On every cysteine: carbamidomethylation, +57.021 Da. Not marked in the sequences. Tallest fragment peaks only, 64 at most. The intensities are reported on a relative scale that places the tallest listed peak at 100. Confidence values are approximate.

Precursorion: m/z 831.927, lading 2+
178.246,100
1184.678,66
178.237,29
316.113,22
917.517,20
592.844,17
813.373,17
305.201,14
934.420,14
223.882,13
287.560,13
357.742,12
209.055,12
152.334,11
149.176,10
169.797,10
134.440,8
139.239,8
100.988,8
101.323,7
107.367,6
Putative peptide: EGEYPGIFTASVHKK (60%)
Observed mass: 1661.839 Da
Interpreted peaks: 316.113 = b3+; 592.844 = y11++; 917.517 = y8+; 1184.678 = y11+

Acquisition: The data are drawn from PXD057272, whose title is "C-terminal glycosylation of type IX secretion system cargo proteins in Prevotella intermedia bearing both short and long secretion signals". The sample was prepared from Prevotella intermedia ATCC 25611 = DSM 20706. enzyme=trypsin. Acquisition details: instrument Orbitrap Fusion Lumos, fragmentation HCD.